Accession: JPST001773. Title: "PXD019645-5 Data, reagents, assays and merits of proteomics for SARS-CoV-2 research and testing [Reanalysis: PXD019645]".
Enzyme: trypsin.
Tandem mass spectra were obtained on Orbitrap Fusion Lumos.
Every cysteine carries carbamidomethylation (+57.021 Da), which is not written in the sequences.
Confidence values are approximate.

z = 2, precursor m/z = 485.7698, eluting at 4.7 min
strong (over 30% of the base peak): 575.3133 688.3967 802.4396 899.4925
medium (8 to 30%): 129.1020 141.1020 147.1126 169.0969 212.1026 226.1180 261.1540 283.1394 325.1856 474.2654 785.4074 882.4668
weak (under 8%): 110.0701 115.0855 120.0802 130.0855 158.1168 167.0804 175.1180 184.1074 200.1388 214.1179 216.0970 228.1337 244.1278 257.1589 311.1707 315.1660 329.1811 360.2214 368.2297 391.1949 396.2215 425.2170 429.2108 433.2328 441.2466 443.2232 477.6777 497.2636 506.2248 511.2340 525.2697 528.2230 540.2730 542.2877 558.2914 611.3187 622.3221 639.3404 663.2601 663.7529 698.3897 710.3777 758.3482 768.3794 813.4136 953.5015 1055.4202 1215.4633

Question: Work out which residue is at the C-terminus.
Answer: Lysine, symbol K.

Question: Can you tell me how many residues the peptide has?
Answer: The peptide is 9 residues long.

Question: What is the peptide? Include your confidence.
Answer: APNLTNVNK
Certainty: near certain
Close rivals: none close

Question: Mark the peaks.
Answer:
| m/z | ion |
|---|---|
| 129.1020 | y1-H2O |
| 130.0855 | y1-NH3 |
| 141.1020 | a2 |
| 147.1126 | y1 |
| 169.0969 | b2 |
| 184.1074 | int. PN-CO |
| 200.1388 | int. NL-CO |
| 212.1026 | int. PN |
| 214.1179 | int. NV |
| 216.0970 | int. TN |
| 228.1337 | int. NL |
| 244.1278 | y2-NH3 |
| 261.1540 | y2 |
| 283.1394 | b3 |
| 311.1707 | int. NLT-H2O |
| 315.1660 | int. TNV |
| 325.1856 | int. PNL |
| 329.1811 | int. NLT |
| 360.2214 | y3 |
| 368.2297 | a4 |
| 396.2215 | b4 |
| 429.2108 | int. TNVN |
| 441.2466 | y8-H2O++ |
| 443.2232 | int. NLTN |
| 474.2654 | y4 |
| 540.2730 | int. PNLTN |
| 558.2914 | y5-NH3 |
| 575.3133 | y5 |
| 611.3187 | b6 |
| 639.3404 | int. PNLTNV |
| 688.3967 | y6 |
| 710.3777 | b7 |
| 785.4074 | y7-NH3 |
| 802.4396 | y7 |
| 882.4668 | y8-NH3 |
| 899.4925 | y8 |